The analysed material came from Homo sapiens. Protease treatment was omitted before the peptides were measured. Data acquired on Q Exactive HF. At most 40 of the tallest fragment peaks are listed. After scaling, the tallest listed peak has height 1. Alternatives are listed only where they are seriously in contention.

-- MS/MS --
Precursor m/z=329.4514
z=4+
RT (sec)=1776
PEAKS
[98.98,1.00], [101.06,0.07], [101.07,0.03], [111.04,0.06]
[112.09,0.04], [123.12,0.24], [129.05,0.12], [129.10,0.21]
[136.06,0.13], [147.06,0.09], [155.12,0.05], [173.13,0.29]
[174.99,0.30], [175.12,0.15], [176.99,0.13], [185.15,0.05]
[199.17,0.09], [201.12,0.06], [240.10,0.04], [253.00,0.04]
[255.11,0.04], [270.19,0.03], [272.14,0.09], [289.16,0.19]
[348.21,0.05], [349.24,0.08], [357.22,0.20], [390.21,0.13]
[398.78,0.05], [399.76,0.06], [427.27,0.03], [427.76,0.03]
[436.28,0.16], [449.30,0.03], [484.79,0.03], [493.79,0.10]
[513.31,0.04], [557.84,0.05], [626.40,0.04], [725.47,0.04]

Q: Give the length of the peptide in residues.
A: Residues: 11.

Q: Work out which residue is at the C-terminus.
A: Arginine, written R.

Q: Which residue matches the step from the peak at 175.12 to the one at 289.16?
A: The match is asparagine (N): gap 114.04, residue mass 114.04.

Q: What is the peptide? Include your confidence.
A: TVKDLRLVTNR
Conf.: near certain, 99%

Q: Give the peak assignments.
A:
y1+ 175.12
y2+ 289.16
y3+ 390.21
y7++ 436.28
y8++ 493.79
y9++ 557.84
b2+ 201.12
b6++ 357.22
y2-NH3+ 272.14
y7-H2O++ 427.27
y7-NH3++ 427.76
y8-H2O++ 484.79
b6-H2O++ 348.21
a2+ 173.13
int. KDLR 513.31
Imm-R-NH3 112.09

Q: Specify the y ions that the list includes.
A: y1, y2, y3, y7, y8 and y9.